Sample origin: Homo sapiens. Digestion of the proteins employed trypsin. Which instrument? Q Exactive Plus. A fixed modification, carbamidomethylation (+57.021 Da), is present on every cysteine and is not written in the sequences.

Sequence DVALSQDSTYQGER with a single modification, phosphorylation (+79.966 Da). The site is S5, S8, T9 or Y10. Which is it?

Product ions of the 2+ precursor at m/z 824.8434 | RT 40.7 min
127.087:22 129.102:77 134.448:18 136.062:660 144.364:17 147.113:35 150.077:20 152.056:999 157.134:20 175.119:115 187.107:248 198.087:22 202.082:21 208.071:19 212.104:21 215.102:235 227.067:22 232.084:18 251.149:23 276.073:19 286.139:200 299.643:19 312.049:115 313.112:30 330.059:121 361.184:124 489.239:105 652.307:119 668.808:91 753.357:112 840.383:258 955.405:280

The modification is located at S5, i.e. DVALS[Phospho]QDSTYQGER. The ion evidence from y7 at 840.383 and y8 at 955.405 matches a modified S5 and not a modification on S8. The ion evidence from y6 at 753.357, y7 at 840.383 and y8 at 955.405 matches a modified S5 and not a modification on T9. y5 at 652.307, y7 at 840.383 and y8 at 955.405: consistent with S5, not with Y10.

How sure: 0.99
Fragment annotation: {"175.119": "y1", "361.184": "y3", "489.239": "y4", "652.307": "y5", "753.357": "y6", "840.383": "y7", "955.405": "y8", "215.102": "b2", "286.139": "b3", "668.808": "y12-H3PO4^2+", "187.107": "a2"}